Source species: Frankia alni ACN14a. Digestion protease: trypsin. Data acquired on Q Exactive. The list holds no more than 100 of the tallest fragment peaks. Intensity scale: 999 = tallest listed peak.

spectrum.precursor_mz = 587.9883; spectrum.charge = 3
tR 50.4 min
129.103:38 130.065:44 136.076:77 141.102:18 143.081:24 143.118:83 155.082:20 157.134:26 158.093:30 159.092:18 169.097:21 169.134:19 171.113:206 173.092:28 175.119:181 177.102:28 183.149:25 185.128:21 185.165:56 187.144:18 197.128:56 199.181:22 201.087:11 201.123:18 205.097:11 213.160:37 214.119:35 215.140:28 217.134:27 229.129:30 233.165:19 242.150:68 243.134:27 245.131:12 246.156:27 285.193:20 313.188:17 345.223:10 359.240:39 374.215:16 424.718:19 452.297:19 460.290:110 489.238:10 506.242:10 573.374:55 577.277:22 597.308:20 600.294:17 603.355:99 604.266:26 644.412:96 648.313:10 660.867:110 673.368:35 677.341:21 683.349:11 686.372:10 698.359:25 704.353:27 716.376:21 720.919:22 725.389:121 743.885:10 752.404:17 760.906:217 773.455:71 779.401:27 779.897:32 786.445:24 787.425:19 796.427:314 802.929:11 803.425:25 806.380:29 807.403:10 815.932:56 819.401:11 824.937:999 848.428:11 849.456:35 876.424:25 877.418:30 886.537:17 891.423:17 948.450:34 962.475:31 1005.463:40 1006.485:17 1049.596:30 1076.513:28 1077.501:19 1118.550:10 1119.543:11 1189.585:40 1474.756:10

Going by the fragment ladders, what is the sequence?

The neutral mass of the precursor (m/z 587.9883, 3+) is 1760.943 Da.

Start at 19.018 (water plus a proton) and follow the y series from the C-terminus:
y1 175.119: +156.101 = R
y2 246.156: +71.037 = A
y3 359.240: +113.084 = L/I
y4 460.290: +101.050 = T
y5 573.374: +113.084 = L/I
y6 644.412: +71.038 = A
y7 773.455: +129.043 = E
y8 886.537: +113.082 = L/I
y9 1049.596: +163.059 = Y
Whole peptide (MH+) minus the last y ion: 712.35 = an open gap

The b ladder begins at 1.007 (a proton) and is read from the N-terminus:
b2 171.113: +170.106 = perhaps A + V, or G + L/I (order unknown)
b3 242.150: +71.037 = A
b4 313.188: +71.038 = A
b 876.424: +563.236 = an open gap
b 1118.550: +242.126 = perhaps E + L/I, or K + N (order unknown)
b 1189.585: +71.035 = A

From b 313.188, y 1049.596 and the neutral mass: 400.17 = an open gap

The steps fix [170.106]AA[400.17]YLEALTLAR, where a mass stands for residues that they leave open. L = Leu or Ile.

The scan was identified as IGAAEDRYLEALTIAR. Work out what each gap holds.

Gap 170.106 -> IG (170.106)
Gap 400.17 -> EDR (400.171)
Whole peptide: calculated 1760.942 Da, measured 1760.943.

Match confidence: 99%
Annotated peaks: 136.076 imm Y; 143.081 int AA; 143.118 a2; 157.134 int AL-CO; 158.093 y1-NH3; 171.113 b2; 173.092 int AE-CO; 175.119 y1; 185.128 int AL; 187.144 int LT-CO; 197.128 int LT-H2O; 201.087 int AE; 215.140 int LT; 229.129 y2-NH3; 242.150 b3; 243.134 int LE; 246.156 y2; 285.193 a4; 313.188 b4; 359.240 y3; 460.290 y4; 573.374 y5; 603.355 y10++; 644.412 y6; 660.867 y11++; 725.389 y12++; 760.906 y13++; 773.455 y7; 787.425 y14-H2O++; 796.427 y14++; 815.932 y15-H2O++; 824.937 y15++; 848.428 a8; 876.424 b8; 886.537 y8; 1049.596 y9; 1118.550 b10; 1189.585 b11